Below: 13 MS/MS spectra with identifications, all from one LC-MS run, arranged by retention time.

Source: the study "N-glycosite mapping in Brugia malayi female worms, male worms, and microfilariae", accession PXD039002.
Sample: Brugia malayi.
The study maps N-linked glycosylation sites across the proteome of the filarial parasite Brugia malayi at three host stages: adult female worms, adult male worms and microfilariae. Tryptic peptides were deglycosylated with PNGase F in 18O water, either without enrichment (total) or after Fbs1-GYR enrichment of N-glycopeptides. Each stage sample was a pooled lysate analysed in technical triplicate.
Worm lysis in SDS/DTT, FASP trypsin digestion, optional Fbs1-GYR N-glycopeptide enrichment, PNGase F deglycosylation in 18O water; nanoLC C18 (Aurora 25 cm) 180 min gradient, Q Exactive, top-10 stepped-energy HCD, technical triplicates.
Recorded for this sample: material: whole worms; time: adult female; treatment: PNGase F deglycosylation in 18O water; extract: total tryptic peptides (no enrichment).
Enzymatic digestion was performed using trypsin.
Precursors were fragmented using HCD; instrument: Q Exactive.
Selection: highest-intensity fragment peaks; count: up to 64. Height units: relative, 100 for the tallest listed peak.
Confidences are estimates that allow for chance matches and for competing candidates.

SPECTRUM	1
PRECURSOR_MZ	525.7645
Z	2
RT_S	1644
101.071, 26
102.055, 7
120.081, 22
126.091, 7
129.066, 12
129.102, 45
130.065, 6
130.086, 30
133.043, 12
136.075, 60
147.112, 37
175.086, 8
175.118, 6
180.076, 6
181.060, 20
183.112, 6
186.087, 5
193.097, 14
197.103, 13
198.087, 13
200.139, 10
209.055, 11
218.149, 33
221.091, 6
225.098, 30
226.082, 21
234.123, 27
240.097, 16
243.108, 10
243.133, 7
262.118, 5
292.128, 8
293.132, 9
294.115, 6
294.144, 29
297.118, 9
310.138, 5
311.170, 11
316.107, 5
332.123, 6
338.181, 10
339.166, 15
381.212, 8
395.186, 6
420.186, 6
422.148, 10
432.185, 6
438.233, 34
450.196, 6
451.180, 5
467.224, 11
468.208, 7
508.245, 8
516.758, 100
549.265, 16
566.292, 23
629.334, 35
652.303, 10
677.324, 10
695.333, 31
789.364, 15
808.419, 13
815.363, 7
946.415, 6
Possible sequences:
  QNLEQGYAK (high, 99%)
Explained peaks:
  147.112 y1
  218.149 y2
  381.212 y3
  438.233 y4
  566.292 y5
  695.333 y6
  808.419 y7
  243.108 b2
  129.102 y1-H2O
  130.086 y1-NH3
  200.139 y2-H2O
  549.265 y5-NH3
  677.324 y6-H2O
  225.098 b2-H2O
  226.082 b2-NH3
  338.181 b3-H2O
  339.166 b3-NH3
  467.224 b4-H2O
  468.208 b4-NH3
  652.303 b6-H2O
  815.363 b7-H2O
  101.071 a1
  516.758 precursor-H2O^2
  186.087 int QG
  193.097 int GY-CO
  221.091 int GY
  243.133 int LE
  292.128 int GYA
  420.186 int QGYA
  102.055 E immonium
  136.075 Y immonium

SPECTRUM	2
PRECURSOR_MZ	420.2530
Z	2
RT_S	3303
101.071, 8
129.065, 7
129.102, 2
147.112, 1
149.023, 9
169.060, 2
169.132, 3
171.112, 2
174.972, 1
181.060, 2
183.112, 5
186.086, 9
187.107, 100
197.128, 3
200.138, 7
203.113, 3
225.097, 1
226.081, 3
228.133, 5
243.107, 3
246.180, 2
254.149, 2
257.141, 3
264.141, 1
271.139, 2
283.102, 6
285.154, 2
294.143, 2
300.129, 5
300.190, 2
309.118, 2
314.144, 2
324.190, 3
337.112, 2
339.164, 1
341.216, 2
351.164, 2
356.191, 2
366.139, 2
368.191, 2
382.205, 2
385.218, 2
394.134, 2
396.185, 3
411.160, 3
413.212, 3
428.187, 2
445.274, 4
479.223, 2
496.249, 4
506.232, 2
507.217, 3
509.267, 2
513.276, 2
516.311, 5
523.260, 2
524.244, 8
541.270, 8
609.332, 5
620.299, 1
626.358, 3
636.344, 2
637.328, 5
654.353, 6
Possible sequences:
  (pyro)-QVLAAQVK (fairly high, 90%)
Explained peaks:
  147.112 y1
  246.180 y2
  445.274 y4
  516.311 y5
  324.190 b3
  129.102 y1-H2O
  183.112 a2
  101.071 Q immonium

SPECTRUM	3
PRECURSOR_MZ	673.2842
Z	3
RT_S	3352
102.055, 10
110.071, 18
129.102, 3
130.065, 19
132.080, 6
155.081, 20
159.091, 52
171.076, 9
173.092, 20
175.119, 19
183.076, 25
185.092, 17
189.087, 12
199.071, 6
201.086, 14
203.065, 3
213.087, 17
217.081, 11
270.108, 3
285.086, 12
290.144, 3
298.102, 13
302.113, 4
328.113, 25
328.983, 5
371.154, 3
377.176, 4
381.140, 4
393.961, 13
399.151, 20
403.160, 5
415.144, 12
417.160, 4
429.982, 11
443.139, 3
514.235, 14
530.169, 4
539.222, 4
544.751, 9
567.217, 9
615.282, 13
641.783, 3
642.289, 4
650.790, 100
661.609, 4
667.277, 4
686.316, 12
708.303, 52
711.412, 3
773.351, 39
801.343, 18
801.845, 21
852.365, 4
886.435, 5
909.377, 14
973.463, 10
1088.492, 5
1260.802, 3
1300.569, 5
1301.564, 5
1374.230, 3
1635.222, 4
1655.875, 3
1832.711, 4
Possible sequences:
  EADTWDPDDSLSATHSDR (high, 99%)
Explained peaks:
  175.119 y1
  290.144 y2
  377.176 y3
  514.235 y4
  615.282 y5
  686.316 y6
  773.351 y7
  886.435 y8
  973.463 y9
  1088.492 y10
  544.751 y10^2
  1300.569 y12
  650.790 y12^2
  708.303 y13^2
  801.343 y14^2
  909.377 y16^2
  201.086 b2
  417.160 b4
  641.783 y12-H2O^2
  183.076 b2-H2O
  298.102 b3-H2O
  399.151 b4-H2O
  102.055 a1
  173.092 a2
  667.277 precursor-H2O^3
  185.092 int DP-CO
  189.087 int DT-CO
  199.071 int DT-H2O
  203.065 int DS
  213.087 int DP
  217.081 int DT
  302.113 int WD
  328.113 int DPD
  403.160 int DTW
  415.144 int PDDS
  443.139 int DPDD
  110.071 H immonium
  159.091 W immonium
  642.289 y12-H2O^2 M+1
  801.845 y14^2 M+1
  1301.564 y12 M+1

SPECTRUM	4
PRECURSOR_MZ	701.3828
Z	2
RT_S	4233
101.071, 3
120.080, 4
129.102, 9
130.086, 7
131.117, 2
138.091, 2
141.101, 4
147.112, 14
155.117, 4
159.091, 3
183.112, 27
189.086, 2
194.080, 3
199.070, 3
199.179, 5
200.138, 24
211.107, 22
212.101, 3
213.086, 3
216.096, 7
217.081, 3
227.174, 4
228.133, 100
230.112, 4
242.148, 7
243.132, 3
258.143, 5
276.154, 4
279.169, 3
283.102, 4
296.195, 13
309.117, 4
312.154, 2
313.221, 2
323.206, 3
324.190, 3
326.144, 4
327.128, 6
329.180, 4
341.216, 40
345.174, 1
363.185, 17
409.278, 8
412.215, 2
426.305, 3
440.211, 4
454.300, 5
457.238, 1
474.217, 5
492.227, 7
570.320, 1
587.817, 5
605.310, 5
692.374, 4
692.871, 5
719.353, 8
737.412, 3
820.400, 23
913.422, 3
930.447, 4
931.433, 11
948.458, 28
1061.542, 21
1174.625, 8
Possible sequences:
  LNLLQTNLESEK (high, 99%)
Explained peaks:
  147.112 y1
  276.154 y2
  363.185 y3
  492.227 y4
  605.310 y5
  719.353 y6
  820.400 y7
  948.458 y8
  1061.542 y9
  1174.625 y10
  587.817 y10^2
  228.133 b2
  341.216 b3
  454.300 b4
  129.102 y1-H2O
  130.086 y1-NH3
  258.143 y2-H2O
  345.174 y3-H2O
  474.217 y4-H2O
  930.447 y8-H2O
  931.433 y8-NH3
  211.107 b2-NH3
  323.206 b3-H2O
  324.190 b3-NH3
  200.138 a2
  313.221 a3
  426.305 a4
  692.374 precursor-H2O^2
  692.871 precursor-NH3^2
  189.086 int ES-CO
  199.070 int ES-H2O
  199.179 int LL-CO
  212.101 int QT-H2O
  216.096 int TN
  217.081 int ES
  227.174 int LL
  230.112 int QT
  242.148 int LQ
  243.132 int LE
  329.180 int TNL
  457.238 int LQTN
  101.071 Q immonium

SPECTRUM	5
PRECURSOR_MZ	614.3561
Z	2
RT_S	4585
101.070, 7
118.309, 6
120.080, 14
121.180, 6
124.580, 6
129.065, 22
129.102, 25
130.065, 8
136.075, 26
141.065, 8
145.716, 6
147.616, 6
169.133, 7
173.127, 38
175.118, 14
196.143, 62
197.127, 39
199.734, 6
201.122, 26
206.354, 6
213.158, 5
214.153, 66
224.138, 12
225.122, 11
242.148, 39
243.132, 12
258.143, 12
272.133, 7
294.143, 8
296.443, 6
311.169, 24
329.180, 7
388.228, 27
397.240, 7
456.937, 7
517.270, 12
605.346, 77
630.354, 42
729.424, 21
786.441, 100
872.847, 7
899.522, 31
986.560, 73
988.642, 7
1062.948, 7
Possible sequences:
  QLSIGVLEVNR (high, 99%)
Explained peaks:
  175.118 y1
  388.228 y3
  517.270 y4
  630.354 y5
  729.424 y6
  786.441 y7
  899.522 y8
  986.560 y9
  242.148 b2
  329.180 b3
  272.133 y2-NH3
  224.138 b2-H2O
  225.122 b2-NH3
  311.169 b3-H2O
  101.070 a1
  214.153 a2
  605.346 precursor-H2O^2
  173.127 int LS-CO
  201.122 int LS
  213.158 int VL
  243.132 int LE
  258.143 int SIG

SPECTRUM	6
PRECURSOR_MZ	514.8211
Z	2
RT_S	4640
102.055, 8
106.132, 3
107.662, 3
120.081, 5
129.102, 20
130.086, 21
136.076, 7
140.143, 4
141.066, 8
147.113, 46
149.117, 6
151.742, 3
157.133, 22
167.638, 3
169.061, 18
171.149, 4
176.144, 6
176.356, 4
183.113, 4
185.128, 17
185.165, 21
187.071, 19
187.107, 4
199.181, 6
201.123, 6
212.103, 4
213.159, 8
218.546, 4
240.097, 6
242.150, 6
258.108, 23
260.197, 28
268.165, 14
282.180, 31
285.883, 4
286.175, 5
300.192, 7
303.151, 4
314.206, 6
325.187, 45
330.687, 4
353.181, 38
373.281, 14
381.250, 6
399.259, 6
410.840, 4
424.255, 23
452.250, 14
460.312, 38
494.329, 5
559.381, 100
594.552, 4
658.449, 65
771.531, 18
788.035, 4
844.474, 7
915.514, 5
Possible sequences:
  EGALVVSLIK (high, 99%)
Explained peaks:
  147.113 y1
  260.197 y2
  373.281 y3
  460.312 y4
  559.381 y5
  658.449 y6
  771.531 y7
  187.071 b2
  258.108 b3
  129.102 y1-H2O
  130.086 y1-NH3
  169.061 b2-H2O
  240.097 b3-H2O
  353.181 b4-H2O
  452.250 b5-H2O
  102.055 a1
  157.133 int AL-CO
  183.113 int SL-H2O
  185.128 int AL
  185.165 int LV-CO
  187.107 int VS
  201.123 int SL
  213.159 int LV
  242.150 int GAL
  268.165 int VVS-H2O
  282.180 int VSL-H2O
  286.175 int VVS
  300.192 int VSL
  314.206 int SLI
  399.259 int LVVS

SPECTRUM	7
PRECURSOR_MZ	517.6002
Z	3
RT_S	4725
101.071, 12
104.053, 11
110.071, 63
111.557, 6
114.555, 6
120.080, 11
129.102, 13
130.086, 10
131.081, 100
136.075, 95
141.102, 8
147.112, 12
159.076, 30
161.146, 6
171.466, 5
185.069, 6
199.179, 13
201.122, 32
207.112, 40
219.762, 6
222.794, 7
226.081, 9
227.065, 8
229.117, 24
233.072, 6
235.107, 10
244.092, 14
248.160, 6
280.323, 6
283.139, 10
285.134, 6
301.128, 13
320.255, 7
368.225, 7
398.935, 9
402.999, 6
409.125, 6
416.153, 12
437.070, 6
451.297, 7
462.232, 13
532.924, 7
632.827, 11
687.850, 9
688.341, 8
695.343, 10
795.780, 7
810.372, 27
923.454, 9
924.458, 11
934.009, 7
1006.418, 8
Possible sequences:
  SAQDLLLDYHFTK (high, 99%)
Explained peaks:
  147.112 y1
  248.160 y2
  695.343 y5
  810.372 y6
  923.454 y7
  462.232 y7^2
  632.827 y10^2
  159.076 b2
  129.102 y1-H2O
  130.086 y1-NH3
  687.850 y11-H2O^2
  688.341 y11-NH3^2
  131.081 a2
  201.122 int DL-CO
  229.117 int DL
  244.092 int QD
  285.134 int HF
  301.128 int YH
  416.153 int DYH
  101.071 Q immonium
  110.071 H immonium
  120.080 F immonium
  136.075 Y immonium
  924.458 y7 M+1

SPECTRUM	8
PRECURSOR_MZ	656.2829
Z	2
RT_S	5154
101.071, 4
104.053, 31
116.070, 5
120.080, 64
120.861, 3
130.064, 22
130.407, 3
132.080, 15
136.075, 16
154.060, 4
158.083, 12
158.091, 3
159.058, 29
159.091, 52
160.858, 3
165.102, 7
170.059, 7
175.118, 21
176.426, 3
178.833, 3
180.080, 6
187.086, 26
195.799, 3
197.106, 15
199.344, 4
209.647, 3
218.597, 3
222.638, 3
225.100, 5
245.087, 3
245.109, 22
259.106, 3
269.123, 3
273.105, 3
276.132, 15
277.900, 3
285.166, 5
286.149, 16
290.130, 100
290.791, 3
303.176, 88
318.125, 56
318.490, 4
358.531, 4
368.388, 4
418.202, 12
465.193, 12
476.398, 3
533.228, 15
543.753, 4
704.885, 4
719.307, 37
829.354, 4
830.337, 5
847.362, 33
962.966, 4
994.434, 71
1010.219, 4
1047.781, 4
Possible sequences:
  MWFQWDDQR (high, 99%)
Explained peaks:
  175.118 y1
  303.176 y2
  418.202 y3
  533.228 y4
  719.307 y5
  847.362 y6
  994.434 y7
  318.125 b2
  465.193 b3
  158.091 y1-NH3
  285.166 y2-H2O
  286.149 y2-NH3
  829.354 y6-H2O
  830.337 y6-NH3
  290.130 a2
  276.132 int FQ
  101.071 Q immonium
  104.053 M immonium
  120.080 F immonium
  159.091 W immonium

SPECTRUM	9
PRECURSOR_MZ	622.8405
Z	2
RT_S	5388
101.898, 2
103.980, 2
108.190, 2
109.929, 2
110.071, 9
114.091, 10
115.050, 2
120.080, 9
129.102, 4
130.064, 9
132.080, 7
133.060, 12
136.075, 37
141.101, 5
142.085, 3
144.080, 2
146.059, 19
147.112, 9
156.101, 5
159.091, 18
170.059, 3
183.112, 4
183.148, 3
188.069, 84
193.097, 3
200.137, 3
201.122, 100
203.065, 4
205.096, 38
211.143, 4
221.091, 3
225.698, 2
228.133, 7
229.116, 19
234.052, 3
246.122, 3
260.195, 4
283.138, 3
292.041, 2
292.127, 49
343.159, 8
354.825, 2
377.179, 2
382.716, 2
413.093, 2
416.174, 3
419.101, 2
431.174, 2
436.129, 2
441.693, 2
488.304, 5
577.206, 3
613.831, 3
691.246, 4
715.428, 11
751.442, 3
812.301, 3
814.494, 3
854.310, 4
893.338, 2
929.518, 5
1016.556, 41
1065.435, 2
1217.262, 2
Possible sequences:
  DISDVNIDILK (high, 99%)
Explained peaks:
  147.112 y1
  260.195 y2
  488.304 y4
  715.428 y6
  814.494 y7
  929.518 y8
  1016.556 y9
  229.116 b2
  431.174 b4
  129.102 y1-H2O
  201.122 a2
  613.831 precursor-H2O^2
  343.159 int NID
  416.174 int SDVN

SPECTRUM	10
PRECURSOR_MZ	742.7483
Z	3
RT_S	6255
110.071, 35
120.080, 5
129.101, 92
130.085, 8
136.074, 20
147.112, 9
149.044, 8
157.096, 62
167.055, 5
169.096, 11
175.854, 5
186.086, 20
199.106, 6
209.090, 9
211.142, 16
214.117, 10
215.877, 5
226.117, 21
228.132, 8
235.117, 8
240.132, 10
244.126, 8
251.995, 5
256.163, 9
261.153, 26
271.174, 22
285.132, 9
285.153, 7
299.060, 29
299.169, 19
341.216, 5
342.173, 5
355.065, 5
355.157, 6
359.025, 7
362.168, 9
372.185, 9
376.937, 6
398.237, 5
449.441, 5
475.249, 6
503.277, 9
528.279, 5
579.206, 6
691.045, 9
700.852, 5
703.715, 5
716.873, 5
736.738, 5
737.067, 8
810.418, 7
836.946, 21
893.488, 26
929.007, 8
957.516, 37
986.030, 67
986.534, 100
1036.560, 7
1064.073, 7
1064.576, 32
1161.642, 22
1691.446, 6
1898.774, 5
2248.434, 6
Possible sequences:
  VGVGGALVQFHPTYLALLENK (high, 99%)
Explained peaks:
  147.112 y1
  261.153 y2
  503.277 y4
  1161.642 y10
  836.946 y14^2
  893.488 y15^2
  929.007 y16^2
  957.516 y17^2
  986.030 y18^2
  1064.073 y20^2
  157.096 b2
  256.163 b3
  130.085 y1-NH3
  244.126 y2-NH3
  372.185 y3-H2O
  129.101 a2
  736.738 precursor-H2O^3
  737.067 precursor-NH3^3
  186.086 int GGA
  199.106 int PT
  214.117 int GVG
  228.132 int VQ
  235.117 int HP
  285.132 int FH
  285.153 int VGGA
  299.169 int GGAL
  341.216 int LVQ
  362.168 int PTY
  475.249 int PTYL
  110.071 H immonium
  120.080 F immonium
  136.074 Y immonium
  986.534 y18^2 M+1

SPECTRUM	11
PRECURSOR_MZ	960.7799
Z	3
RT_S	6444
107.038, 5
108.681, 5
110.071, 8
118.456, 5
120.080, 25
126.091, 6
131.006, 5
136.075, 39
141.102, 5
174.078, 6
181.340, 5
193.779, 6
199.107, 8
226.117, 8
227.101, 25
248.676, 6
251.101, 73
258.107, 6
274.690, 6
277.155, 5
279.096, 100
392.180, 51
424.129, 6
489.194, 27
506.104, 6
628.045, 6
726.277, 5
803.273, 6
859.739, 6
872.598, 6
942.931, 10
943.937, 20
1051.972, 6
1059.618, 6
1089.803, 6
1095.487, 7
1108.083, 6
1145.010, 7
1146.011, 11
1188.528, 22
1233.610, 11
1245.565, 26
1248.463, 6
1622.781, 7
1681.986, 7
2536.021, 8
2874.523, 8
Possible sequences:
  DYLLSTSSEPEFDYPQVFYDHVTK (fairly high, 90%)
Explained peaks:
  1233.610 y10
  942.931 y15^2
  1145.010 y19^2
  1188.528 y20^2
  279.096 b2
  392.180 b3
  251.101 a2
  199.107 int EP-CO
  226.117 int PQ
  227.101 int EP
  277.155 int YL
  489.194 int PEFD
  110.071 H immonium
  120.080 F immonium
  136.075 Y immonium

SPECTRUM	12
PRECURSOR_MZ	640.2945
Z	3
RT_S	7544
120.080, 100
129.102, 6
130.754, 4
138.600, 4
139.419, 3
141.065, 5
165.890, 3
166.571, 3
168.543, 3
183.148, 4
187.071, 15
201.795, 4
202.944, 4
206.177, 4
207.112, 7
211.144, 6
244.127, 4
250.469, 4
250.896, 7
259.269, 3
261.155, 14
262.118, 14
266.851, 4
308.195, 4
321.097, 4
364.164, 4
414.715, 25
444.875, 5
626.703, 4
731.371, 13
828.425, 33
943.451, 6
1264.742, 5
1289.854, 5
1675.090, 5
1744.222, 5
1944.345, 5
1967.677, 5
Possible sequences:
  ADSFFNFFDPPLMENK (fairly high, 90%)
Explained peaks:
  261.155 y2
  731.371 y6
  828.425 y7
  414.715 y7^2
  943.451 y8
  187.071 b2
  129.102 y1-H2O
  244.127 y2-NH3
  183.148 int PL-CO
  211.144 int PL
  262.118 int FN
  308.195 int PPL
  120.080 F immonium

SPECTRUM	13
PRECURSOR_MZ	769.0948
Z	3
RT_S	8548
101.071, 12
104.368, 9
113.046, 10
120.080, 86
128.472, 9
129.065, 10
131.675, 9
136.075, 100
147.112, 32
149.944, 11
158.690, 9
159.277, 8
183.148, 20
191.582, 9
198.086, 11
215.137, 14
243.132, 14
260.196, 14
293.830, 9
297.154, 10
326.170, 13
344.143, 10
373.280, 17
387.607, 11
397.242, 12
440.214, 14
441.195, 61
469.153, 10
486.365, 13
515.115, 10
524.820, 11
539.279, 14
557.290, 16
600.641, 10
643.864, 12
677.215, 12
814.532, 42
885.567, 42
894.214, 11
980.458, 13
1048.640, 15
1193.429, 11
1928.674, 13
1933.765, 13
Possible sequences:
  IEQSVPIDDIFYAGTGLLLLK (fairly high, 90%)
Explained peaks:
  147.112 y1
  260.196 y2
  373.280 y3
  486.365 y4
  814.532 y8
  885.567 y9
  1048.640 y10
  524.820 y10^2
  243.132 b2
  557.290 b5
  440.214 b4-H2O
  441.195 b4-NH3
  539.279 b5-H2O
  980.458 b9-NH3
  215.137 a2
  129.065 int AG
  326.170 int PID
  344.143 int IDD
  397.242 int SVPI
  101.071 Q immonium
  120.080 F immonium
  136.075 Y immonium